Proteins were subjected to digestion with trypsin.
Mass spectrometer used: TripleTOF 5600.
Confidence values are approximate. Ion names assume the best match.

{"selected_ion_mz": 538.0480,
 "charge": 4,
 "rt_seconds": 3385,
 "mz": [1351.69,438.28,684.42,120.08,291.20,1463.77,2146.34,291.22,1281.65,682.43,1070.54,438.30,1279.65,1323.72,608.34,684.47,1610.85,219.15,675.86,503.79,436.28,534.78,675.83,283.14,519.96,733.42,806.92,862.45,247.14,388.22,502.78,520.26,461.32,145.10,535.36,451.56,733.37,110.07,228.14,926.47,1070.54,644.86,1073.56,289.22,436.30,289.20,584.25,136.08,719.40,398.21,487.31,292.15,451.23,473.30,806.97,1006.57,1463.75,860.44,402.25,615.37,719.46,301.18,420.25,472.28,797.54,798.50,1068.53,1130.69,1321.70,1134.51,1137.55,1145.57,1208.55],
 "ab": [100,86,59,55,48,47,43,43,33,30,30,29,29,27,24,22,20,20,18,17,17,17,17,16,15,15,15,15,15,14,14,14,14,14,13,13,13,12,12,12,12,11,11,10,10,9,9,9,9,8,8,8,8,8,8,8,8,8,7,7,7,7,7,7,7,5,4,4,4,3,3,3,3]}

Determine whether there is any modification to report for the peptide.
Yes - an iTRAQ 4-plex tag on the N-terminus, oxidation on M1, an iTRAQ 4-plex tag on K5 and an iTRAQ 4-plex tag on K14.

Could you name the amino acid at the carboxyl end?
K, that is, lysine.

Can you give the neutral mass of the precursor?
2148.163 Da, from (m/z − 1.00728) × 4.

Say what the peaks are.
438.28 is y2; 684.42 is y4; 291.22 is y1; 1281.65 is b8; 283.14 is internal PNA; 806.92 is b11++; 520.26 is b3-CH4SO; 1070.54 is b6; 584.25 is b3; 136.08 is imm(Y); 292.15 is b1

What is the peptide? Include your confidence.
[iTRAQ4plex]-M[Oxidation]YEVK[iTRAQ4plex]DPNAIFVFK[iTRAQ4plex]
How sure: 0.99

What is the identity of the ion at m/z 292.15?
The signal at m/z 292.15 corresponds to b1, namely the first residue (M), charge 1+.

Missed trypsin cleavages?
Yes, 1: after K5.